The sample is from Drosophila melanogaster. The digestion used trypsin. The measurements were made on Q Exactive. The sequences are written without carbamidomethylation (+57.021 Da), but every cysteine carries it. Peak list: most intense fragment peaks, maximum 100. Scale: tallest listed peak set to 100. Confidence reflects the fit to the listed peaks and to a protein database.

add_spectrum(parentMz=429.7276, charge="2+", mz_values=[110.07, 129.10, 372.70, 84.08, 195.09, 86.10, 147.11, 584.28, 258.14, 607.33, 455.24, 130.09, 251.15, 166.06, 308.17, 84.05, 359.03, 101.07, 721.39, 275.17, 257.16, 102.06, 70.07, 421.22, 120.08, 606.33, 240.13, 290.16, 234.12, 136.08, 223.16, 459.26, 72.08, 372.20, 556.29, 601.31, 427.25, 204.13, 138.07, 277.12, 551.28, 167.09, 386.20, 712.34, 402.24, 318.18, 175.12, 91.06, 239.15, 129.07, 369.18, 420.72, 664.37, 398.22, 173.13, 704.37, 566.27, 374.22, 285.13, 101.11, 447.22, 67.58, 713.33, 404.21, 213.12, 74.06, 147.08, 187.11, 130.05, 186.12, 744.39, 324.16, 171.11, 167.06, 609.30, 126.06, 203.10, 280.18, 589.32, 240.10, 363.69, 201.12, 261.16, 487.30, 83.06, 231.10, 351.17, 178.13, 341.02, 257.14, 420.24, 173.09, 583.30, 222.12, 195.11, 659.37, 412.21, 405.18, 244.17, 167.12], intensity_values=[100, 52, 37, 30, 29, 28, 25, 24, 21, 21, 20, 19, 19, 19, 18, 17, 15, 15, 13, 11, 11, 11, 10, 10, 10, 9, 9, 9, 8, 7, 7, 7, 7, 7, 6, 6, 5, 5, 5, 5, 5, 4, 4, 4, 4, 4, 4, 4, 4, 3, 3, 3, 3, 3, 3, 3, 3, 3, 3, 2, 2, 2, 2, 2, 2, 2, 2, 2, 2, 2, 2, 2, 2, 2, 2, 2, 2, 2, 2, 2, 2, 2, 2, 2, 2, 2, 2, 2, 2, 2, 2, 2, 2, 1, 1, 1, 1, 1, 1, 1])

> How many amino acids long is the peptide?
Its length is 7 residues.

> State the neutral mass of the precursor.
M = (m/z − 1.00728) × 2 = 857.441 Da.

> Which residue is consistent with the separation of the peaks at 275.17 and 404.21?
The gap comes to 129.04. The residue that fits is glutamate (E), residue mass 129.04.

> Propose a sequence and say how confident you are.
HGLFEQK, 99%

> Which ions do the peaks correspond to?
147.11 -> y1 | 275.17 -> y2 | 404.21 -> y3 | 551.28 -> y4 | 664.37 -> y5 | 721.39 -> y6 | 195.09 -> b2 | 308.17 -> b3 | 455.24 -> b4 | 584.28 -> b5 | 712.34 -> b6 | 129.10 -> y1-H2O | 130.09 -> y1-NH3 | 257.16 -> y2-H2O | 258.14 -> y2-NH3 | 386.20 -> y3-H2O | 704.37 -> y6-NH3 | 290.16 -> b3-H2O | 566.27 -> b5-H2O | 167.09 -> a2 | 280.18 -> a3 | 427.25 -> a4 | 556.29 -> a5 | 420.72 -> precursor-H2O++ | 421.22 -> precursor-NH3++ | 171.11 -> internal GL | 261.16 -> internal LF | 277.12 -> internal FE | 318.18 -> internal GLF | 405.18 -> internal FEQ | 447.22 -> internal GLFE | 84.05 -> Imm-E-H2O | 84.08 -> Imm-K-NH3 | 86.10 -> Imm-L/I | 101.07 -> Imm-Q | 101.11 -> Imm-K | 102.06 -> Imm-E | 110.07 -> Imm-H | 120.08 -> Imm-F

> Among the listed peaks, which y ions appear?
y1, y2, y3, y4, y5 and y6.

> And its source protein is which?
40S ribosomal protein S24 (RpS24, Q9W229), residues 95 to 101.

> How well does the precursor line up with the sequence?
The theoretical value, m/z 429.7271, yields a relative error of +1.3 ppm.